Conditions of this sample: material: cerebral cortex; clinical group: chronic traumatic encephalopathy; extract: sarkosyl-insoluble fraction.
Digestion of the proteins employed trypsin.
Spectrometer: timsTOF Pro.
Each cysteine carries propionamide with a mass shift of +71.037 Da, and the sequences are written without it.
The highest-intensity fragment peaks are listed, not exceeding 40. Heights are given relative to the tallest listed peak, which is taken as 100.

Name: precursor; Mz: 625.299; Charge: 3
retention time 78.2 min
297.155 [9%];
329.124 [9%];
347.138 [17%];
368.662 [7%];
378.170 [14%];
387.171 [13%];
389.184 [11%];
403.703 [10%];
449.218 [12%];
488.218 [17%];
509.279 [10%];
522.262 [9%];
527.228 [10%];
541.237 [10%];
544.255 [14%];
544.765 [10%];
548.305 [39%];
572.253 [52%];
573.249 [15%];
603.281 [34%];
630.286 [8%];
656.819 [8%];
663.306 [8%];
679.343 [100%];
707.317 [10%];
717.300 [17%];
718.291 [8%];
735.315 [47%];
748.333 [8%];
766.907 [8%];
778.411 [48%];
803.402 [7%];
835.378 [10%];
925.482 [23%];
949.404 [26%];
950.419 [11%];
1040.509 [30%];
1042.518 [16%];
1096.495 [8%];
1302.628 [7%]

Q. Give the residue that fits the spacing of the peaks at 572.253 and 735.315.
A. The observed gap, 163.062, agrees with the residue mass of tyrosine (Y), 163.063.

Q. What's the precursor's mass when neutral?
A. The calculation (m/z − 1.00728) × 3 returns 1872.875 Da.

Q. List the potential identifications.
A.
1. CTAPQYVDFVMSSVQK, confident

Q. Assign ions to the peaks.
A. 679.343 (y6), 572.253 (b5), 778.411 (y7), 735.315 (b6), 548.305 (y5), 603.281 (internal PQYVD), 1040.509 (y9), 949.404 (b8), 925.482 (y8), 717.300 (b6-H2O), 347.138 (b3), 544.255 (a5), 389.184 (internal PQY), 707.317 (a6), 329.124 (b3-H2O), 297.155 (internal APQ), 1096.495 (b9), 718.291 (b6-NH3), 1302.628 (y11)

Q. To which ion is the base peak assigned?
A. You are looking at y6 at m/z 679.343, which corresponds to the last 6 residues (MSSVQK), charge 1+.

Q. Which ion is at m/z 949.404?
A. You are looking at b8 at m/z 949.404, which corresponds to the first 8 residues (CTAPQYVD), charge 1+.

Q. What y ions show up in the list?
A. y5, y6, y7, y8, y9 and y11.

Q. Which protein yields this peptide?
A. MOB kinase activator 2 (MOB2, Q70IA6), residues 105 to 120.